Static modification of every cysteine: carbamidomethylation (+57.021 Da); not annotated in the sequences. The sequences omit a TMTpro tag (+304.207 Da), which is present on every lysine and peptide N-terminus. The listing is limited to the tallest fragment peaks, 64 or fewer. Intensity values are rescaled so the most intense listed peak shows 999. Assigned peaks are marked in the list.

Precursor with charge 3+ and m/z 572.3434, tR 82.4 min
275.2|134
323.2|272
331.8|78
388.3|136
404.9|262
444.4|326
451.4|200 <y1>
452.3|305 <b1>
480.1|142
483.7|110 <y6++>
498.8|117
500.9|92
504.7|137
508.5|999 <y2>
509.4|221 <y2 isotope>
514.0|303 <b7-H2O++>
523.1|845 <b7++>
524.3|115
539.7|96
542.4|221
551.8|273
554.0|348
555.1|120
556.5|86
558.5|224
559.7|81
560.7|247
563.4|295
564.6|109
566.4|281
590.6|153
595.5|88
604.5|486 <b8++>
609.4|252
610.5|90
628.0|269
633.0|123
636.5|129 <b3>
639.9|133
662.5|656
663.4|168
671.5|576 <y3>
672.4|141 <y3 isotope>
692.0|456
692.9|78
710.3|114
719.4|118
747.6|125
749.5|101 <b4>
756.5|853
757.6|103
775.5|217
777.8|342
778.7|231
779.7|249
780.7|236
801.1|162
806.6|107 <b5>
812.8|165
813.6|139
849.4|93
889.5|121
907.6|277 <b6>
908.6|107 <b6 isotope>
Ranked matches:
  FLALGTHYGK, 99%
Formula: C69[13C]14H129N15[15N]4O19
Theoretical neutral mass: 1714.0063 Da
Neutral mass: 1714.008 Da

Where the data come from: Sampled organism(s): Rattus norvegicus. Conditions of this sample: material: neurointermediate lobe of pituitary; strain: Sprague Dawley; fraction: 10. Peptides were produced with trypsin as the protease. Acquisition details: instrument Orbitrap Fusion Lumos, fragmentation CID. Fragment m/z values are accurate only to about 0.5.